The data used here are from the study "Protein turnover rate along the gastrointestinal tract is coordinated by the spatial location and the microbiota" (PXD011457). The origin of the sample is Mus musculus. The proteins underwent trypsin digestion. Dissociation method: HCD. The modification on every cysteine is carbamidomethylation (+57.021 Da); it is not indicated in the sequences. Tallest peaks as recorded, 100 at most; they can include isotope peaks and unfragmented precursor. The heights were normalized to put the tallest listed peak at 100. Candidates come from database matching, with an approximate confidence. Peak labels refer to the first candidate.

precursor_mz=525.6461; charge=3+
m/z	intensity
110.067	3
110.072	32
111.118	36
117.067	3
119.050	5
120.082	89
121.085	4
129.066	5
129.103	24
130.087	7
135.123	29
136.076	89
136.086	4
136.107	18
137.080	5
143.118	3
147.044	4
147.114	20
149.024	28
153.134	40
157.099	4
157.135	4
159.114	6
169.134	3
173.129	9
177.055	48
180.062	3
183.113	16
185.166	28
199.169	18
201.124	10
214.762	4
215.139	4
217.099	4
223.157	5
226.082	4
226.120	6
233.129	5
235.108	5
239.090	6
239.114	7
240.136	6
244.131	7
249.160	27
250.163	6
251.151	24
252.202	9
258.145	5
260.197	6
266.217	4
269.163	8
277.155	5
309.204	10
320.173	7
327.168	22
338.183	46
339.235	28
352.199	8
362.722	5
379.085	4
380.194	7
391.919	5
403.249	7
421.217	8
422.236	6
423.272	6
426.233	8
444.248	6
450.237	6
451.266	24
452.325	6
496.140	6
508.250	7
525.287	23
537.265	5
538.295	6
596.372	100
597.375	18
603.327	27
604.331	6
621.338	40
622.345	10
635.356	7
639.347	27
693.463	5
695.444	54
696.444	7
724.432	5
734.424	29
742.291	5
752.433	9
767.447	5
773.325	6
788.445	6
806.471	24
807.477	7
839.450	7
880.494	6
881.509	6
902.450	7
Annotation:
* 153.13 = y1
* 252.20 = y2
* 339.24 = y3
* 452.33 = y4
* 596.37 = y6
* 695.44 = y7
* 201.12 = b2
* 338.18 = b3
* 451.27 = b4
* 538.30 = b5
* 639.35 = b6
* 320.17 = b6^2+
* 752.43 = b7
* 880.49 = b8
* 135.12 = y1-H2O
* 136.11 = y1-NH3
* 806.47 = y8-NH3
* 403.25 = y8-H2O^2+
* 183.11 = b2-H2O
* 621.34 = b6-H2O
* 734.42 = b7-H2O
* 173.13 = a2
* 423.27 = a4
* 724.43 = a7
* 129.10 = internal VG-CO
* 157.10 = internal VG
* 215.14 = internal TL
* 223.16 = internal HL-CO
* 226.12 = internal VGS-H2O
* 239.11 = internal TH
* 240.14 = internal GSL-H2O
* 244.13 = internal VGS
* 251.15 = internal HL
* 258.15 = internal GSL
* 352.20 = internal THL
* 110.07 = imm. H
* 597.38 = y6 iso1
* 622.35 = b6-H2O iso1
* 696.44 = y7 iso1
* 807.48 = y8-NH3 iso1
Candidates, best first:
1. VTHLSTLQVGSLSVK[Label:13C(6)]: 99%
Mass error: +1.9 ppm
Intensity explained: 50%
From protein: Hydroxyacylglutathione hydrolase, mitochondrial (Hagh, Q99KB8)
Residues: 138-152
Species: Mus musculus
Observed mass: 1573.916 Da